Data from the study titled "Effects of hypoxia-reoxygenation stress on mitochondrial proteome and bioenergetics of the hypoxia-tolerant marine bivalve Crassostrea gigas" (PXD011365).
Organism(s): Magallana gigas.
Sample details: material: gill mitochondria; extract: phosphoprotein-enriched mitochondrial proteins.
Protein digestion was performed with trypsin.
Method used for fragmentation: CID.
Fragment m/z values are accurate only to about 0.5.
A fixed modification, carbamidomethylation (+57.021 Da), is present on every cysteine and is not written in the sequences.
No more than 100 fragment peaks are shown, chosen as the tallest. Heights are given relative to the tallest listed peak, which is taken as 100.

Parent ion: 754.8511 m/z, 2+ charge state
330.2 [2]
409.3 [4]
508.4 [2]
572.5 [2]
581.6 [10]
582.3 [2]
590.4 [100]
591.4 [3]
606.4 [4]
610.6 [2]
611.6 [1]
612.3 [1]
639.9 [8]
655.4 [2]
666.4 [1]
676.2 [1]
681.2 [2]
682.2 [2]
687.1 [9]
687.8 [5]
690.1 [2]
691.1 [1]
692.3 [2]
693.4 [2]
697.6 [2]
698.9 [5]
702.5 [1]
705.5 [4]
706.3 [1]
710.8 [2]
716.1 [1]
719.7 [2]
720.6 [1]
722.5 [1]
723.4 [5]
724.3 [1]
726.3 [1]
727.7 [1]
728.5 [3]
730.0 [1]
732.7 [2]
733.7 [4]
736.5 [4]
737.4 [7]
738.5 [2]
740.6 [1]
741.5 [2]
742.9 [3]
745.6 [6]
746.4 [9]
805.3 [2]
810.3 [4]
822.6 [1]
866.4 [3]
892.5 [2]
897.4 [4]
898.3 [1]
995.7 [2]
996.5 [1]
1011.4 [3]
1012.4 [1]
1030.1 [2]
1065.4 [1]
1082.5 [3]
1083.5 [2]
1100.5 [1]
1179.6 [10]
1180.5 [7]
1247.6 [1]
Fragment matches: 723.4 = y7+, 810.3 = y8+, 897.4 = y9+, 1011.4 = y10+, 1179.6 = y12+, 590.4 = y12++, 639.9 = y13++, 581.6 = y12-H2O++, 724.3 = y7+ isotope, 898.3 = y9+ isotope, 1012.4 = y10+ isotope, 1180.5 = y12+ isotope
Candidate peptides: {"DDVPANSSGGTVFSR": "99%"}
Chemical formula: C62H97N19O25
Mass error: -1.8 ppm
Matched intensity: 53%
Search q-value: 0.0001
Stretches of unproven order: P4-A5, G9-R15